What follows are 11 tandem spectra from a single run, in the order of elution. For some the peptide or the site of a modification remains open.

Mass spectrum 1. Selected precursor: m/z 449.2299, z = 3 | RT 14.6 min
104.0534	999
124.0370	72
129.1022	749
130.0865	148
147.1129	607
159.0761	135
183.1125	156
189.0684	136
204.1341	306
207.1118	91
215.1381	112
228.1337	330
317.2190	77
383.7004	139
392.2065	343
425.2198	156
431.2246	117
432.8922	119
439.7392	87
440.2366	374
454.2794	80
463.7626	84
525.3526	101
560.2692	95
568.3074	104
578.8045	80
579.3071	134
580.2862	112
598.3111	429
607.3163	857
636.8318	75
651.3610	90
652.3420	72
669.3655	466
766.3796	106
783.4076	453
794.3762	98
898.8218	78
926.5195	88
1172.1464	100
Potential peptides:
* MGTETYHHLKK at M+1	0.99
Modified residues: none
Share of listed intensity explained: 49%
Fragment ions:
| m/z | ion |
|---|---|
| 104.0534 | immonium M |
| 607.3163 | y10++ |
| 129.1022 | y1-H2O |
| 147.1129 | y1 |
| 598.3111 | y10-H2O++ |
| 130.0865 | y1-NH3 |
| 189.0684 | b2 |
| 579.3071 | y9++ 13C |
| 525.3526 | y4 |
| 926.5195 | y7 |
| 463.7626 | y7++ |
| 578.8045 | y9++ |

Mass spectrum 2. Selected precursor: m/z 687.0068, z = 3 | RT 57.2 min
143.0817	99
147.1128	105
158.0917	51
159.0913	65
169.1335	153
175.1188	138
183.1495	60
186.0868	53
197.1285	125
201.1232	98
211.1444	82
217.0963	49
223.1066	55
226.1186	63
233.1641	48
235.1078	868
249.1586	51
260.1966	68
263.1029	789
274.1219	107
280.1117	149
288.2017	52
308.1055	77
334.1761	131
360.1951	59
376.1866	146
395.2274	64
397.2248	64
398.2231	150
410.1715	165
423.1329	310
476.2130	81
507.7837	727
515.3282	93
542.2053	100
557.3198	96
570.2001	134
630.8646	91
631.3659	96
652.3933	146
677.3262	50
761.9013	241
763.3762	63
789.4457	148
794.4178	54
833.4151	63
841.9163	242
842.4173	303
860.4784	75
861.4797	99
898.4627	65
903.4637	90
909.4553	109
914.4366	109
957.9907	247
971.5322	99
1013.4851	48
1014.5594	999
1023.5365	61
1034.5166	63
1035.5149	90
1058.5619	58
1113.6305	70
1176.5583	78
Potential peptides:
* DFIC(+57.02)FDFVPQHHNIIR at M+1	0.99
Modified residues: carbamidomethylation on C4
Share of listed intensity explained: 68%
Fragment ions:
| m/z | ion |
|---|---|
| 1014.5594 | y8 |
| 235.1078 | a2 |
| 263.1029 | b2 |
| 507.7837 | y8++ |
| 423.1329 | int. C(+57.02)FD |
| 842.4173 | y13++ 13C |
| 841.9163 | y13++ |
| 761.9013 | y12++ |
| 410.1715 | int. FDF |
| 169.1335 | int. VP-CO |
| 280.1117 | int. C(+57.02)F-CO |
| 789.4457 | y6 |
| 652.3933 | y5 |
| 376.1866 | b3 |
| 175.1188 | y1 |
| 570.2001 | int. C(+57.02)FDF |
| 197.1285 | int. VP |
| 274.1219 | int. IC(+57.02) |
| 557.3198 | y9++ |
| 515.3282 | y4 |
| 308.1055 | int. C(+57.02)F |
| 1113.6305 | y9 |
| 898.4627 | y14++ |
| 395.2274 | y6++ |
| 226.1186 | int. PQ |
| 288.2017 | y2 |
| 158.0917 | y1-NH3 |

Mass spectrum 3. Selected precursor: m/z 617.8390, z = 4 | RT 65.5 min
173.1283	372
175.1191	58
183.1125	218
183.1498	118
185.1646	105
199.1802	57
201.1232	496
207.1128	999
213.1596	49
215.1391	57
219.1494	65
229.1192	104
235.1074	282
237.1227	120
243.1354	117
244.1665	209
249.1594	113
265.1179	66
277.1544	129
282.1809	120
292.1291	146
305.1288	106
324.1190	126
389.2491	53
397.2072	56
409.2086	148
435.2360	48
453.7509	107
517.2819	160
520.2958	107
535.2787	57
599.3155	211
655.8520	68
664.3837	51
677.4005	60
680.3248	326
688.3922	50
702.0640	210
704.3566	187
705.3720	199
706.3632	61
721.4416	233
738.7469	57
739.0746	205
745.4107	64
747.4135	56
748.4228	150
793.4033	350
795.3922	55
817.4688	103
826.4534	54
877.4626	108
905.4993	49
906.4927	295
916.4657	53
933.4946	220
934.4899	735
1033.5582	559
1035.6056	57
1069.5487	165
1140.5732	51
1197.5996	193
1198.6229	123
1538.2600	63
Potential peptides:
* AYQGGPLKIEVLGAYLLC(+57.02)MNKK at M+2	0.99
Modified residues: carbamidomethylation on C18
Share of listed intensity explained: 38%
Fragment ions:
| m/z | ion |
|---|---|
| 207.1128 | a2 |
| 793.4033 | y6 |
| 680.3248 | y5 |
| 906.4927 | y7 |
| 235.1074 | b2 |
| 599.3155 | y10++ |
| 702.0640 | y19+++ |
| 705.3720 | y12++ |
| 1197.5996 | y10 |
| 1069.5487 | y8 |
| 292.1291 | int. GAY |
| 520.2958 | y4 |
| 453.7509 | y7++ |
| 655.8520 | y11++ |
| 535.2787 | y8++ |
| 397.2072 | y6++ |
| 826.4534 | y14++ |
| 389.2491 | y3 |
| 1140.5732 | y9 |

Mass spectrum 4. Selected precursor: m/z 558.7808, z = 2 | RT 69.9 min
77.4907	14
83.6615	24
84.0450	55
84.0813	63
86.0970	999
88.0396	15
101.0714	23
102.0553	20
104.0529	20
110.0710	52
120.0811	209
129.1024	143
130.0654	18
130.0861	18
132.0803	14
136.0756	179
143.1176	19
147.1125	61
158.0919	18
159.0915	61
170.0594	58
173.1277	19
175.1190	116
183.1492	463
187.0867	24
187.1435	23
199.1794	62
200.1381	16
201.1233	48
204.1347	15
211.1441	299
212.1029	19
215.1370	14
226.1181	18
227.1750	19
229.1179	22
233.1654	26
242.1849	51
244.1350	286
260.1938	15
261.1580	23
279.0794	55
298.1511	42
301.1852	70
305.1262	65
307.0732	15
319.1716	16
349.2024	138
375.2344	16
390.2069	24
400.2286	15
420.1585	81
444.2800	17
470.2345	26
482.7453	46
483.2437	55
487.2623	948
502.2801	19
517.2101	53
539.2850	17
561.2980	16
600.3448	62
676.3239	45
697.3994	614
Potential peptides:
* C(+39.99)YLPLPAGSR	0.75
Fragment ions:
| m/z | ion |
|---|---|
| 86.0970 | immonium L/I |
| 487.2623 | y5 |
| 697.3994 | y7 |
| 183.1492 | int. LP-CO |
| 211.1441 | int. LP |
| 244.1350 | y5++ |
| 136.0756 | immonium Y |
| 349.2024 | y7++ |
| 175.1190 | y1 |
| 420.1585 | b3 |
| 600.3448 | y6 |
| 279.0794 | a2 |
| 517.2101 | b4 |
| 470.2345 | y5-NH3 |
| 390.2069 | y4 |
| 226.1181 | int. PAG |
| 158.0919 | y1-NH3 |
| 319.1716 | y3 |
| 307.0732 | b2 |

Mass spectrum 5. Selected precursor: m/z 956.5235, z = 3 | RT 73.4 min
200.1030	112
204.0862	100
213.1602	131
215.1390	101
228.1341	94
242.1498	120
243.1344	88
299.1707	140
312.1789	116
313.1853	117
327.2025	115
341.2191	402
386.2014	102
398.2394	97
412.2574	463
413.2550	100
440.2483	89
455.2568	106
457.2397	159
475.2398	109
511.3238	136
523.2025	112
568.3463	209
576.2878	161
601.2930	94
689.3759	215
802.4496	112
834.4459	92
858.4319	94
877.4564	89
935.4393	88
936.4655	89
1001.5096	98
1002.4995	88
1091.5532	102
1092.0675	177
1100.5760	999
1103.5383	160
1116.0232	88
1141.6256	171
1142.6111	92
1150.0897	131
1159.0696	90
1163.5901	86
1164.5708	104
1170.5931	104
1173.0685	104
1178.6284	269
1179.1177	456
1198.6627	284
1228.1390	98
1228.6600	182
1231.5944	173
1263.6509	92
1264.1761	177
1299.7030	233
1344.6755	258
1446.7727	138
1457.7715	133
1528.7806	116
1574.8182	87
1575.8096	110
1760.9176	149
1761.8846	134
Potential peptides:
* VIQAVGVPTLQGEQFTGPELILTYHR at M+1	0.99
Modified residues: none
Share of listed intensity explained: 62%
Fragment ions:
| m/z | ion |
|---|---|
| 1100.5760 | y19++ |
| 412.2574 | b4 |
| 341.2191 | b3 |
| 1198.6627 | y10 |
| 1178.6284 | y21++ |
| 1299.7030 | y11 |
| 689.3759 | y5 |
| 568.3463 | b6 |
| 1092.0675 | y19-NH3++ |
| 1141.6256 | y9 |
| 576.2878 | y4 |
| 1760.9176 | y15 |
| 299.1707 | int. QAV |
| 1446.7727 | y12 |
| 511.3238 | b5 |
| 1150.0897 | y20++ |
| 213.1602 | b2 |
| 242.1498 | int. IQ |
| 313.1853 | int. IQA |
| 312.1789 | y2 |
| 327.2025 | int. AVGV |
| 200.1030 | int. QA |
| 802.4496 | y6 |
| 1575.8096 | y13 13C |
| 475.2398 | y3 |
| 1091.5532 | y19-H2O++ |
| 215.1390 | int. TL |
| 1001.5096 | y17++ |
| 1228.1390 | y22++ |
| 228.1341 | int. AVG |
| 1263.6509 | y23++ |
| 440.2483 | int. PTLQ |
| 936.4655 | y16-NH3++ |
| 243.1344 | int. EL |
| 1574.8182 | y13 |

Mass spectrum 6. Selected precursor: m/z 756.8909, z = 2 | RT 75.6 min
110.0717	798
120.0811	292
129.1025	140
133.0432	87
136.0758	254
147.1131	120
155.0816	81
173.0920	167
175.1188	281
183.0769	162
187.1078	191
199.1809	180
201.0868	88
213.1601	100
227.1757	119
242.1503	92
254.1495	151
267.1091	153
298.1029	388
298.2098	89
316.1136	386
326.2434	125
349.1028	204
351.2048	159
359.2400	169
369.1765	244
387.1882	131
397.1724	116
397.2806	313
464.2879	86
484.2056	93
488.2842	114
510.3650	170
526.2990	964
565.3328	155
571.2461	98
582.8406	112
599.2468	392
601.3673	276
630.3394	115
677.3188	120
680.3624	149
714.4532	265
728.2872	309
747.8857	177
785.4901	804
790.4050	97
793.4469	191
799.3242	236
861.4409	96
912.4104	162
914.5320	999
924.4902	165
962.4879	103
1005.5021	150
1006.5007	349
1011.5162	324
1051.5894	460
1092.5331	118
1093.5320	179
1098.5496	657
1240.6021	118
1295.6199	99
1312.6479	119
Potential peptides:
* GTIFSPMFPNPFR at M+2	0.35
Fragment ions:
| m/z | ion |
|---|---|
| 1006.5007 | y8 13C |
| 120.0811 | immonium F |
| 175.1188 | y1 |
| 1093.5320 | b10 13C |
| 254.1495 | b3-H2O |
| 1005.5021 | y8 |
| 1092.5331 | b10 |
| 630.3394 | y5 |

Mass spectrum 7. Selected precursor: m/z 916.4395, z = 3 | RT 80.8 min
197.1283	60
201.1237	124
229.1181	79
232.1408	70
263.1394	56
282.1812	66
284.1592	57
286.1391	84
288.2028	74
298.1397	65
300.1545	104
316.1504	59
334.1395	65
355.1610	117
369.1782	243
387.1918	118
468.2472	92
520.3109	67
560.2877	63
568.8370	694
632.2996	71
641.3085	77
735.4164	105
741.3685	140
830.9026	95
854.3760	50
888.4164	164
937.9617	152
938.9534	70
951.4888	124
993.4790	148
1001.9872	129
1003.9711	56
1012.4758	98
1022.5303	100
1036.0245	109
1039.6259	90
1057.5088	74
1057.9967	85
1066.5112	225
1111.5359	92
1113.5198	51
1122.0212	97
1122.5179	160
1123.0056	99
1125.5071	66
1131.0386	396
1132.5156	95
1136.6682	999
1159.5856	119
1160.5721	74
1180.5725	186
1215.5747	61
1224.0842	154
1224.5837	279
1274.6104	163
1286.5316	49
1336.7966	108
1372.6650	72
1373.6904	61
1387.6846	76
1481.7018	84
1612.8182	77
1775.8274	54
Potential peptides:
* ADLSVEEQVDC(+57.02)LIDHATDYNLLGR at M+1	0.99
Modified residues: carbamidomethylation on C11
Share of listed intensity explained: 51%
Fragment ions:
| m/z | ion |
|---|---|
| 1131.0386 | y19++ |
| 1224.5837 | y21++ 13C |
| 369.1782 | b4-H2O |
| 1066.5112 | y18++ |
| 1180.5725 | y20++ |
| 888.4164 | y15++ |
| 1274.6104 | y11 |
| 1122.5179 | y19-NH3++ |
| 1224.0842 | y21++ |
| 937.9617 | y16++ |
| 993.4790 | y17-NH3++ |
| 1001.9872 | y17++ |
| 201.1237 | int. LS |
| 951.4888 | y8 |
| 1159.5856 | y10 |
| 387.1918 | b4 |
| 735.4164 | y6 |
| 300.1545 | b3 |
| 1022.5303 | y9 |
| 1122.0212 | y19-H2O++ |
| 830.9026 | y14++ |
| 468.2472 | b5-H2O |
| 1057.9967 | y18-NH3++ |
| 229.1181 | int. DL |
| 1387.6846 | y12 |
| 1057.5088 | y18-H2O++ |
| 232.1408 | y2 |
| 298.1397 | int. DLS-H2O |
| 1215.5747 | y21-NH3++ |
| 316.1504 | int. DLS |
| 1775.8274 | y15 |
| 854.3760 | b8-H2O |

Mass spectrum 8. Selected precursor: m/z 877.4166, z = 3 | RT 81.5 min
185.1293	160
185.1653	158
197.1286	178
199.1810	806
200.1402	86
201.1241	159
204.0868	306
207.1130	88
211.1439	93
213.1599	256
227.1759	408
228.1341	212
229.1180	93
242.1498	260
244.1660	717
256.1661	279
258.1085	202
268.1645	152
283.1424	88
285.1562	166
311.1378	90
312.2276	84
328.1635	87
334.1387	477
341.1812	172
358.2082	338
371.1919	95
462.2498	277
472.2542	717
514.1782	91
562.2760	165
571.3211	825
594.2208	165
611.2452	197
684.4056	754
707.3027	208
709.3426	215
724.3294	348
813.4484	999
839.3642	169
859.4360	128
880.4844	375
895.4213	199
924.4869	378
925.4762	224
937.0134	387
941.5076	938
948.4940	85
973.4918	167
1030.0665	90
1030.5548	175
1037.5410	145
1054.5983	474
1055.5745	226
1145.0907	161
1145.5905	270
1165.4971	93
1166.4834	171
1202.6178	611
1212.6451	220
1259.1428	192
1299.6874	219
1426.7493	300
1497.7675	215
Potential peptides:
* ADFYNLDEQSFSSALQEIVNNPK at M+1	0.85
* ADFYNLDEQ(+0.98)SFSSALQEIVNNPK	0.10
The 1 Da shift has two readings: isotope or deamidation.
Modified residues: none
Share of listed intensity explained: 61%
Fragment ions (best match):
| m/z | ion |
|---|---|
| 813.4484 | y7 |
| 941.5076 | y8 |
| 571.3211 | y5 |
| 684.4056 | y6 |
| 472.2542 | y4 |
| 244.1660 | y2 |
| 334.1387 | b3 |
| 1054.5983 | y9 |
| 924.4869 | y8-NH3 |
| 724.3294 | b6 |
| 358.2082 | y3 |
| 462.2498 | y8-H2O++ |
| 242.1498 | int. LQ |
| 213.1599 | int. IV |
| 1212.6451 | y11 |
| 1299.6874 | y12 |
| 228.1341 | int. NL |
| 707.3027 | b6-NH3 |
| 258.1085 | int. EQ |
| 611.2452 | b5 |
| 341.1812 | y3-NH3 |
| 1166.4834 | b10-NH3 |
| 839.3642 | b7 |
| 594.2208 | b5-NH3 |
| 185.1293 | int. AL |
| 201.1241 | int. LD-CO |
| 185.1653 | int. IV-CO |
| 371.1919 | int. LQE |
| 229.1180 | int. LD |
| 1165.4971 | b10-H2O |
| 311.1378 | int. FY |
| 283.1424 | int. FY-CO |
| 328.1635 | int. VNN |
| 200.1402 | int. NL-CO |

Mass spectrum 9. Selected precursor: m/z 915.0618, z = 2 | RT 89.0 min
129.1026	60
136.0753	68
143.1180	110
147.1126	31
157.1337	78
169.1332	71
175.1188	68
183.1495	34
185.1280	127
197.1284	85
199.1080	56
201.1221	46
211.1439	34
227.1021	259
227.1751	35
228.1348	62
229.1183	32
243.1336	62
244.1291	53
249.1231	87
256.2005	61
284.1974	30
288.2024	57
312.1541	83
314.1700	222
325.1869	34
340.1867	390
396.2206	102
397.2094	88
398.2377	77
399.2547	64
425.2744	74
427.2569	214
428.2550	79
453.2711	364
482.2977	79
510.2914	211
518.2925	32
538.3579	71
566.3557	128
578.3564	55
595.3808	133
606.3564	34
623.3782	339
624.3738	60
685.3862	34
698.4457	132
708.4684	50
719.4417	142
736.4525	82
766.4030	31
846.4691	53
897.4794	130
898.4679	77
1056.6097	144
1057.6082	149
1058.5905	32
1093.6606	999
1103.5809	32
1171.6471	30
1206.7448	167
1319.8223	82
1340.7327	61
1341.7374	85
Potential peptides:
* GIPELLIPALNPLILS(+27.99)K	0.40
Fragment ions:
| m/z | ion |
|---|---|
| 1093.6606 | y10 |
| 340.1867 | int. IPE |
| 453.2711 | int. IPEL |
| 623.3782 | b6 |
| 510.2914 | b5 |
| 1206.7448 | y11 |
| 595.3808 | a6 |
| 698.4457 | y6 |
| 566.3557 | int. PELLI |
| 143.1180 | a2 |
| 396.2206 | int. PALN |
| 397.2094 | b4 |
| 736.4525 | b7 |
| 1319.8223 | y12 |
| 482.2977 | a5 |
| 129.1026 | y1-H2O |
| 244.1291 | y2-H2O |
| 708.4684 | a7 |
| 325.1869 | int. LNP |
| 606.3564 | int. PALNPL |
| 147.1126 | y1 |

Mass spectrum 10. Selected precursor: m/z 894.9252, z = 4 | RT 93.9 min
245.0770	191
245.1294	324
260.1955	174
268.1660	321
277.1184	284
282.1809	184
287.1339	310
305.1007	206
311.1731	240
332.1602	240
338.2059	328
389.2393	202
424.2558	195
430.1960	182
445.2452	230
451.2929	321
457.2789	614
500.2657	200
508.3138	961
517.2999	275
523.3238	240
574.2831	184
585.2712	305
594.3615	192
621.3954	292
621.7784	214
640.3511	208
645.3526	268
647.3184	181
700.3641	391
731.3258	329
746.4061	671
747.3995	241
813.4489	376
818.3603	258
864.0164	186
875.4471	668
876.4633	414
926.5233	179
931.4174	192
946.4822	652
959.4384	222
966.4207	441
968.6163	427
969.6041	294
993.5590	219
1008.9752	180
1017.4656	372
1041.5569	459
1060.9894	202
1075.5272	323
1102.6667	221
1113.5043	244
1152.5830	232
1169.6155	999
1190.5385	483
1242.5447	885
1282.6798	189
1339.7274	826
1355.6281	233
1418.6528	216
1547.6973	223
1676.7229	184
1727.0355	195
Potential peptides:
* TGQVNFDGFFEIVSPFLEEDLDEAETQQELK at M+2	0.99
Modified residues: none
Share of listed intensity explained: 40%
Fragment ions:
| m/z | ion |
|---|---|
| 1242.5447 | b11 |
| 746.4061 | y6 |
| 875.4471 | y7 |
| 946.4822 | y8 |
| 1190.5385 | y10 |
| 966.4207 | b9 |
| 1017.4656 | y17++ |
| 731.3258 | int. PFLEED |
| 1075.5272 | y9 |
| 287.1339 | b3 |
| 517.2999 | y4 |
| 645.3526 | y5 |
| 1113.5043 | b10 |
| 332.1602 | int. SPF |
| 1355.6281 | b12 |
| 445.2452 | int. SPFL |
| 1547.6973 | y13 |
| 1418.6528 | y12 |
| 389.2393 | y3 |
| 1060.9894 | y18++ |
| 500.2657 | y4-NH3 |
| 1676.7229 | y14 |
| 647.3184 | b6 |
| 1008.9752 | y17-NH3++ |
| 260.1955 | y2 |

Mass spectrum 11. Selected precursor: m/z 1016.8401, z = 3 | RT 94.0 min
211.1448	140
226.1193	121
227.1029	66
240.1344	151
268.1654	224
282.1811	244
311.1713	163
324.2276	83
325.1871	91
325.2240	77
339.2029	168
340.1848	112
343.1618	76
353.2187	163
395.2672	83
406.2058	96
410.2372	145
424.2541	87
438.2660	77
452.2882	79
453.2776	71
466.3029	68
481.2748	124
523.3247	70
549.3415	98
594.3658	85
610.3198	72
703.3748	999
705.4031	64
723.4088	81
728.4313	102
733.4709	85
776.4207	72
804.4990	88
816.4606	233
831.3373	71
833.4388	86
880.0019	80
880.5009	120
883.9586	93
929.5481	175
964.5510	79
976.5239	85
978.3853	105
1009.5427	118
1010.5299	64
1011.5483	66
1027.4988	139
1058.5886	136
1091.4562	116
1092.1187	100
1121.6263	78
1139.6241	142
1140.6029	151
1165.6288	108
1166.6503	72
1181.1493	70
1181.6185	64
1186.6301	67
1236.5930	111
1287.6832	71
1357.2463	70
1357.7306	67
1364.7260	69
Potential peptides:
* NDLTEEEFIPEIISETQELLPSISGSR at M+2	0.90
Modified residues: none
Share of listed intensity explained: 27%
Fragment ions:
| m/z | ion |
|---|---|
| 703.3748 | y7 |
| 816.4606 | y8 |
| 929.5481 | y9 |
| 1058.5886 | y10 |
| 340.1848 | int. IPE |
| 406.2058 | y4 |
| 324.2276 | int. LLP |
| 343.1618 | b3 |
| 831.3373 | b7 |
| 1287.6832 | y12 |

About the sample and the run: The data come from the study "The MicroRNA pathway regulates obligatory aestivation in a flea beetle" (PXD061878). The specimen is from Psylliodes chrysocephalus. The study asks whether the microRNA pathway regulates obligatory summer dormancy (aestivation) in the cabbage stem flea beetle. Female adults fed dsRNA against Dicer-1 and Drosha, or control dsRNA against GFP, were sampled before aestivation (5 days) and during aestivation (15 days), with controls also at 30 days. Whole-body proteomes were compared by label-free quantification. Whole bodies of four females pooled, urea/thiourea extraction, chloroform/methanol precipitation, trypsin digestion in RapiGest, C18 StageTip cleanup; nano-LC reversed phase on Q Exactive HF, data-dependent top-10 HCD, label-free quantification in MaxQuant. Sample conditions: material: whole body, adult females (pool of 4). The peptides result from digestion with trypsin. Note that fragmentation was by HCD.